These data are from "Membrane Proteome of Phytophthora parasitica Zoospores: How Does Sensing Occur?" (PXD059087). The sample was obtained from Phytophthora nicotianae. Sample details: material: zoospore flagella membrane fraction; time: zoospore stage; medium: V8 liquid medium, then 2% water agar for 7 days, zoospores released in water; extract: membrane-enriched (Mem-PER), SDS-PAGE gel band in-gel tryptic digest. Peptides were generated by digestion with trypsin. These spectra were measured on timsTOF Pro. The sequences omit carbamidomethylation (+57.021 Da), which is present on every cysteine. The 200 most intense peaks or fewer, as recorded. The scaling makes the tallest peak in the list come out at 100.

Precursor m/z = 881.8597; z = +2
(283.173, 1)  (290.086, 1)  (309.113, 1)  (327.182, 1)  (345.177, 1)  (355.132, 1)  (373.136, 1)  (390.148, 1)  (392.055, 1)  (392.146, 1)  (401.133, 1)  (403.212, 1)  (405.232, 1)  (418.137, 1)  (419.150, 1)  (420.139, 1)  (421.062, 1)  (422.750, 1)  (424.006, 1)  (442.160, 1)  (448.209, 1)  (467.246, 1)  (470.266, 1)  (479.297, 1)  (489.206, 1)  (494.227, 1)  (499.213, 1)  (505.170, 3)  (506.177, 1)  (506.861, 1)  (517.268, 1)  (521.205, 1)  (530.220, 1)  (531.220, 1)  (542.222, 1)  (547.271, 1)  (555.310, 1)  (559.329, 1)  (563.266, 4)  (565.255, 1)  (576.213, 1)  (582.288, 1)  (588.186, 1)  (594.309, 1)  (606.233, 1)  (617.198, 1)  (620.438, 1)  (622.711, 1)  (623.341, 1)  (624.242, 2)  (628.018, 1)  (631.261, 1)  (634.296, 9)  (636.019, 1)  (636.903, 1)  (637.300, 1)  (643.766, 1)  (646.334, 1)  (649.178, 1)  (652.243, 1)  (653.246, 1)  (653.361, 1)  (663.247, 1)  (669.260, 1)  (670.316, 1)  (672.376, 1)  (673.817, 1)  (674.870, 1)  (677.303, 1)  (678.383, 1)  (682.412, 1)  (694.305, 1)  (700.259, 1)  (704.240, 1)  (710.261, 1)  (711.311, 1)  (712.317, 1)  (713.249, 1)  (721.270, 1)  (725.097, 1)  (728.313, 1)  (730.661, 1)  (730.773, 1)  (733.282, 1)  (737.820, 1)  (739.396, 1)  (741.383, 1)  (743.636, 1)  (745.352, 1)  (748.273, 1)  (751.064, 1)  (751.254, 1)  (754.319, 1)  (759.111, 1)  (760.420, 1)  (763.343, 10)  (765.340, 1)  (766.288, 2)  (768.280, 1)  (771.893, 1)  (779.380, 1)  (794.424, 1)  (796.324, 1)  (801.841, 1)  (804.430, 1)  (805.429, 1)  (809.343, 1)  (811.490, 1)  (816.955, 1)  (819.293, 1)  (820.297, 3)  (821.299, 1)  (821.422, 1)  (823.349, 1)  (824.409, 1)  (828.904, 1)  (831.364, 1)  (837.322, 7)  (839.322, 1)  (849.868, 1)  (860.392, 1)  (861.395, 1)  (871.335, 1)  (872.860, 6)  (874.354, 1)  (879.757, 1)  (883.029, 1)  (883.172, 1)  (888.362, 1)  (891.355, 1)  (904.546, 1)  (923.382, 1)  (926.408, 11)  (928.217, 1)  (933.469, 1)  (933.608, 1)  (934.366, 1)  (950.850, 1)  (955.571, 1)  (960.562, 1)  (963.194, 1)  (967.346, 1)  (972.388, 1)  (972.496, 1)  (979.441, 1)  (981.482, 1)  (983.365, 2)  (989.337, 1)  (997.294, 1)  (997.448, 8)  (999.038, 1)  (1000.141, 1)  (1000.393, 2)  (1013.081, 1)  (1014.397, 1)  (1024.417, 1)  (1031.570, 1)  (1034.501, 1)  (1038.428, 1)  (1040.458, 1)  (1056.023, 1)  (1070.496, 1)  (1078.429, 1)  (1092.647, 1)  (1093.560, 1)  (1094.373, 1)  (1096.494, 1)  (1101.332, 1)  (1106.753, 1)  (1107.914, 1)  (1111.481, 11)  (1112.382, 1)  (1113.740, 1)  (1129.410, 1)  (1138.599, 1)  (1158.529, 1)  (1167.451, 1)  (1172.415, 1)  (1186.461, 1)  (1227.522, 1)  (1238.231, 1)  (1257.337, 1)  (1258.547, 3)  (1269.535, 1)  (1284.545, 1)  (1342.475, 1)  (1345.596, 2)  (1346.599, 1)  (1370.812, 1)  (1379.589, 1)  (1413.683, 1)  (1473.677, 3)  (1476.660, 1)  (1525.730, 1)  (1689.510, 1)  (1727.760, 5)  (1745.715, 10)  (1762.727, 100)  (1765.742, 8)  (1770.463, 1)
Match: CEQSFNAYQ(deam)ACLDR
Certainty: 99%
Other contenders: nothing close
PTMs: deamidation on Q9 | Theoretical neutral mass: 1761.7087 Da | Error: -2.2 ppm | Intensity explained: 67% | Bonds covered: 10 of 13
Peak labels:
290.086 → b2
390.148 → a3
418.137 → b3
505.170 → b4
506.177 → b4 13C
563.266 → y4
634.296 → y5
652.243 → b5
653.246 → b5 13C
728.313 → y12-H2O++
748.273 → b6-H2O
763.343 → y6
766.288 → b6
801.841 → y13++
820.297 → b7-NH3
821.299 → b7-NH3 13C
837.322 → b7
872.860 → p-H2O++
926.408 → y7
972.388 → a8
979.441 → y8-H2O
983.365 → b8-NH3
997.448 → y8
1000.393 → b8
1111.481 → y9
1112.382 → b9-NH3
1129.410 → b9
1258.547 → y10
1342.475 → b11-H2O
1345.596 → y11
1346.599 → y11 13C
1473.677 → y12
1762.727 → p